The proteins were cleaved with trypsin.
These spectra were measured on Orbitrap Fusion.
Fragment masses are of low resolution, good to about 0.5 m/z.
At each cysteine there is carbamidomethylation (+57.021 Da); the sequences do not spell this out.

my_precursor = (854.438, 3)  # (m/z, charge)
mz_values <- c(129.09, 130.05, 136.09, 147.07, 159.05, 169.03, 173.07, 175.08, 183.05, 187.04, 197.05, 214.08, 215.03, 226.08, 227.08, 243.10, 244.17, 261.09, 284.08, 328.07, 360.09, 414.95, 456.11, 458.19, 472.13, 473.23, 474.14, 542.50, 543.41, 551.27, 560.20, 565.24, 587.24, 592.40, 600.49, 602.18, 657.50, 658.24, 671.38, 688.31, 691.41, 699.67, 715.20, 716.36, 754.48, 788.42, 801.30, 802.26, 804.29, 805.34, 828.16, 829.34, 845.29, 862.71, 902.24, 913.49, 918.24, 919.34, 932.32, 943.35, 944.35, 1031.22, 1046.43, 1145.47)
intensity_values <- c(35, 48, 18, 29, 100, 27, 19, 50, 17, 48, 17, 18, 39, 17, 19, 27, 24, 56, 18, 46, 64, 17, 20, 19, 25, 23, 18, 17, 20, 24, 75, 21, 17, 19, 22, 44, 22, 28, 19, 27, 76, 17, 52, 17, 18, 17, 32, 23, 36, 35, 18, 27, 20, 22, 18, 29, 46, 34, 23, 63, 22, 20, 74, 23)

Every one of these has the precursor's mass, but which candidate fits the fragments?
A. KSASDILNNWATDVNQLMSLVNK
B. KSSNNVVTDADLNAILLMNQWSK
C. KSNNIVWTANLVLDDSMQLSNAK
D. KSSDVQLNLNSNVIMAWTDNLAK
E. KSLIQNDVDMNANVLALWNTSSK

A

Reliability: 99%
Ions assigned: 159.05 -> imm(W), 691.41 -> y6, 560.20 -> y5, 1046.43 -> y9, 360.09 -> y3, 943.35 -> b9, 261.09 -> y2, 715.20 -> b7, 602.18 -> b6, 804.29 -> y7, 147.07 -> y1, 829.34 -> b8, 243.10 -> y2-H2O, 472.13 -> b5-NH3 or b9^2, 473.23 -> y4, 932.32 -> y8, 1145.47 -> y10, 944.35 -> b9 isotope, 565.24 -> b10^2, 456.11 -> y4-NH3, 699.67 -> b13-H2O^2, 716.36 -> b7 isotope